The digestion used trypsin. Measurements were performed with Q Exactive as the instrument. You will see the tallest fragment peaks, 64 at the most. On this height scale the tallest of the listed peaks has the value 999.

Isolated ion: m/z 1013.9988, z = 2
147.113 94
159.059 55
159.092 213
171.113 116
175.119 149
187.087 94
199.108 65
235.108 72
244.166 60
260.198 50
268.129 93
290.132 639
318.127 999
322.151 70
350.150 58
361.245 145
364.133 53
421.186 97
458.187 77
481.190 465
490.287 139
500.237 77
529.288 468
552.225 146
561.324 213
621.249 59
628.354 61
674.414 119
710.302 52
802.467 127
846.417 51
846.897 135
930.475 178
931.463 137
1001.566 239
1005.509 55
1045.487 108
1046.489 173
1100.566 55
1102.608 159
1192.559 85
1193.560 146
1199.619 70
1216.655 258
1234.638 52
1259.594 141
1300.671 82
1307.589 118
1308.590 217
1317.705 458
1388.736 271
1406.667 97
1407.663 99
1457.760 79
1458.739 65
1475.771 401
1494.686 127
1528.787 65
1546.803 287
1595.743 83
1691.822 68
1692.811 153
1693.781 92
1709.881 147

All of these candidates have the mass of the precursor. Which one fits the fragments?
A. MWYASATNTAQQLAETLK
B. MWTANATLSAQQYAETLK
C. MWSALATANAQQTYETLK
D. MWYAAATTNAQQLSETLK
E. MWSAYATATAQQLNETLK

Final answer: A, MWYASATNTAQQLAETLK. The number of matched b and y ions is 19 for A, 7 for B, 6 for C, 10 for D and 10 for E.

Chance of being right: 99%
Fragment ions: [(147.113, "y1"), (260.198, "y2"), (361.245, "y3"), (490.287, "y4"), (561.324, "y5"), (674.414, "y6"), (802.467, "y7"), (1001.566, "y9"), (1102.608, "y10"), (1216.655, "y11"), (1317.705, "y12"), (1388.736, "y13"), (1475.771, "y14"), (1546.803, "y15"), (1709.881, "y16"), (318.127, "b2"), (481.190, "b3"), (552.225, "b4"), (710.302, "b6"), (1199.619, "y11-NH3"), (1300.671, "y12-NH3"), (1457.760, "y14-H2O"), (1458.739, "y14-NH3"), (1528.787, "y15-H2O"), (621.249, "b5-H2O"), (290.132, "a2"), (235.108, "internal YA"), (350.150, "internal WY"), (421.186, "internal WYA"), (159.092, "imm W")]